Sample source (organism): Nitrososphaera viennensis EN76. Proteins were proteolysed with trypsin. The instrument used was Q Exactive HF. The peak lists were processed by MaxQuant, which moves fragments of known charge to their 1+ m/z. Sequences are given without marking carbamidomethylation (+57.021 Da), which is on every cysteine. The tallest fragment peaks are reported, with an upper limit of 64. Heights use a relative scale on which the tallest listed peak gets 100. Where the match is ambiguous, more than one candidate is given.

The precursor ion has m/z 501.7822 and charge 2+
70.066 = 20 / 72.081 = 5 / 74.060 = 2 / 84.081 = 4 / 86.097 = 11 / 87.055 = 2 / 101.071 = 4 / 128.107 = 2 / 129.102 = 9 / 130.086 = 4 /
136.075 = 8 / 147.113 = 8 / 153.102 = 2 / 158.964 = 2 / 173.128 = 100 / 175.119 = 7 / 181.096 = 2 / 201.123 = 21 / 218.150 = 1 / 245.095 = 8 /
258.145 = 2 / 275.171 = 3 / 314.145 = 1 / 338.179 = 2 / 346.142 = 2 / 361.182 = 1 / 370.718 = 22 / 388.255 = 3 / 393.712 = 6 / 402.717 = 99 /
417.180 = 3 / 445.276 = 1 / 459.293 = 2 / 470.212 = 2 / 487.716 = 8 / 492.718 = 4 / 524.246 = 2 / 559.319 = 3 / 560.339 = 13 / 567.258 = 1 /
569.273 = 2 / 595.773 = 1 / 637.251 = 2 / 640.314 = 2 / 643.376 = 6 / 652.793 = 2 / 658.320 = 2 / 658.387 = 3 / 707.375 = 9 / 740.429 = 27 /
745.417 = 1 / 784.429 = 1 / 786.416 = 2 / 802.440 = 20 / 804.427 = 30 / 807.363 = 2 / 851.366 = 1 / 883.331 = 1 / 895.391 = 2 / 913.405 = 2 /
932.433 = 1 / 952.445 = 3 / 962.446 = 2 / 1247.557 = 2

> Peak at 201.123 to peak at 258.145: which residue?
They sit 57.022 apart, and that matches glycine (G) (residue mass 57.021).

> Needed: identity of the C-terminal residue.
That is lysine (K).

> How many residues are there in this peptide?
10 residues long.

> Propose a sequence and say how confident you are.
1) SLGSVNAQVK (very high)

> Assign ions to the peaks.
147.113 (y1), 445.276 (y4), 559.319 (y5), 658.387 (y6), 745.417 (y7), 802.440 (y8), 201.123 (b2), 258.145 (b3), 129.102 (y1-18), 130.086 (y1-17), 784.429 (y8-18), 173.128 (a2), 314.145 (internal NAQ), 72.081 (imm V), 84.081 (imm K-17), 86.097 (imm L/I), 87.055 (imm N), 101.071 (imm Q)

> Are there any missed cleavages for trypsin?
None present.

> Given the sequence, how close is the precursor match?
Error -0.7 ppm vs. calculated m/z 501.7826.